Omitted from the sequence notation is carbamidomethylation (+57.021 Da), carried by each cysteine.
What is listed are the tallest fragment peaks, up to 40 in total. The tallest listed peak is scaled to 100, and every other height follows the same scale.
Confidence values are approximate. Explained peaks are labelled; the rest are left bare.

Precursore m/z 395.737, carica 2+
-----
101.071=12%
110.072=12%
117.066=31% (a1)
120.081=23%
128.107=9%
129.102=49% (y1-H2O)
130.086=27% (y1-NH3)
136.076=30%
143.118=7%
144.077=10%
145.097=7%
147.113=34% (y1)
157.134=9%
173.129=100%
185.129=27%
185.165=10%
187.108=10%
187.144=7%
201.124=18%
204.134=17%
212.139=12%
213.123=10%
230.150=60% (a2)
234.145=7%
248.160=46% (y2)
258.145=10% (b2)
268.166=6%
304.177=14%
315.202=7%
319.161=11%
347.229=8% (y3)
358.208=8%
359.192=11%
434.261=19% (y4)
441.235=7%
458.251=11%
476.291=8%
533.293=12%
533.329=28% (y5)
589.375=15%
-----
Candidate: (+43.01)-TLVSVTK [good, 90%]
PTMs: carbamylation on the N-terminus
Chemical formula: C34H63N9O12
Calculated monoisotopic mass: 789.4596 Da
Intensity explained: 41%
Backbone bonds with an ion: 5 of 6
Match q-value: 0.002
Protein: Heat shock protein HSP 90-alpha (Hsp90aa1, P07901)
Residues: 541-547
Protein's organism: Mus musculus
Order not fixed by the main ion series: T1-L2

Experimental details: Species: Mus musculus. Digestion was done with trypsin. Fragmented by HCD.